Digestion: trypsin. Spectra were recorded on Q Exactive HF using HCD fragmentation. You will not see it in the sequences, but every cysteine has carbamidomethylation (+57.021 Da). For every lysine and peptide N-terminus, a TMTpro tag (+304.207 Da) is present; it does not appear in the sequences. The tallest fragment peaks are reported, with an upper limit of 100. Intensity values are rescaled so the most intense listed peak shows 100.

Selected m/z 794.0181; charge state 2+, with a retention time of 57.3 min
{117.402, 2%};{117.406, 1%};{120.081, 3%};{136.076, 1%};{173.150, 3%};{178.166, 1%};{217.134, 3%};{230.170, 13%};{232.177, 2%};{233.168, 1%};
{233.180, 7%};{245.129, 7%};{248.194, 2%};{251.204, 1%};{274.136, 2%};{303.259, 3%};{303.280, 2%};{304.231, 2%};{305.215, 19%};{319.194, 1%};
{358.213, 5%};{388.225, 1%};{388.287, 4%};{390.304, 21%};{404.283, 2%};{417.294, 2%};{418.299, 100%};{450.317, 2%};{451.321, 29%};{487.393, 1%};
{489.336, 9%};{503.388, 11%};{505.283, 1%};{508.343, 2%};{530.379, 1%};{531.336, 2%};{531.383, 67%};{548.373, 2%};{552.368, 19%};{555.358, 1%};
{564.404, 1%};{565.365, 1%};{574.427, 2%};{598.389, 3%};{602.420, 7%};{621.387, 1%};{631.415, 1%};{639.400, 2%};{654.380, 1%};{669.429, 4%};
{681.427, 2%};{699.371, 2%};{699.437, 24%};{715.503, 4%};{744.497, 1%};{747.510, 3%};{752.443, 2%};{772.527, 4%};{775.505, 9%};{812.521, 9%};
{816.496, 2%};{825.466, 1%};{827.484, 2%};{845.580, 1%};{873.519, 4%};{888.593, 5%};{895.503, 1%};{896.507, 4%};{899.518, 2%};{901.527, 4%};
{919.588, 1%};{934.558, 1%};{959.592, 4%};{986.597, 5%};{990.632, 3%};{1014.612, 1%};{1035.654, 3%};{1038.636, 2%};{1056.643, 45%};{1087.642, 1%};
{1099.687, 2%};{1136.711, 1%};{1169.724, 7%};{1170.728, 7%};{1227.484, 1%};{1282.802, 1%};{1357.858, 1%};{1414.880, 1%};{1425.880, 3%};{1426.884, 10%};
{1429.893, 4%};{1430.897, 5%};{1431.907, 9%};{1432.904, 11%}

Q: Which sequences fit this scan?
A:
1) LIPFIFTK [high, 90%]

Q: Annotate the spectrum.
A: immonium F at 120.081; internal PF-CO at 217.134; internal PF at 245.129; tag ion at 305.215; internal IPF at 358.213; a1 at 390.304; b1 at 418.299; y1 at 451.321; a2 at 503.388; internal PFIF at 505.283; b2 at 531.383; y2 at 552.368; y3-H2O at 681.427; y3 at 699.437; a4 at 747.510; b4 at 775.505; y4 at 812.521; b5 at 888.593; y5 at 959.592; b6 at 1035.654; y6-H2O at 1038.636; y6 at 1056.643; b7 at 1136.711; y7 at 1169.724; y7 M+1 at 1170.728